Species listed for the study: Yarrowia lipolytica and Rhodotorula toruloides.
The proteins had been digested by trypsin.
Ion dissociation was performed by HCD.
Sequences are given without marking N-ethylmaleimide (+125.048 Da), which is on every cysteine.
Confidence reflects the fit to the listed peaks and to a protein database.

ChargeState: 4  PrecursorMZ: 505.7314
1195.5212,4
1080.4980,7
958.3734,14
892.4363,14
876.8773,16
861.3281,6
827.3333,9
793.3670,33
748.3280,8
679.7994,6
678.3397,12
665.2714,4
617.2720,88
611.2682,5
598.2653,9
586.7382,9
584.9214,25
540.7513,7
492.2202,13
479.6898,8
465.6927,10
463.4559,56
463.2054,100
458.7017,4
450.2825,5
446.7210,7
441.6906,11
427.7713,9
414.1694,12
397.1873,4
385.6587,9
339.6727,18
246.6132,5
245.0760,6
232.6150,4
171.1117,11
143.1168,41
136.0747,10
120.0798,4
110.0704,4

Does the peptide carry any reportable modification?
The answer is no.

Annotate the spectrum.
* 450.2825 = y3 +FRK
* 678.3397 = y4 +C
* 339.6727 = y4++
* 793.3670 = y5 +D
* 397.1873 = y5++
* 892.4363 = y6 +V
* 446.7210 = y6++
* 1080.4980 = y8 +GM
* 540.7513 = y8++
* 1195.5212 = y9 +D
* 598.2653 = y9++
* 679.7994 = y10++ +Y
* 748.3280 = y11++ +H
* 876.8773 = y14++ +GAE
* 584.9214 = y14+++
* 617.2720 = y15+++ +P
* 463.2054 = y15++++
* 171.1117 = b2 +AV
* 143.1168 = a2
* 492.2202 = internal PGAEH
* 110.0704 = immonium H
* 120.0798 = immonium F
* 136.0747 = immonium Y
* 463.4559 = y15++++ M+1

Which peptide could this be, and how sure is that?
AVPGAEHYDGMVDCFRK (99%)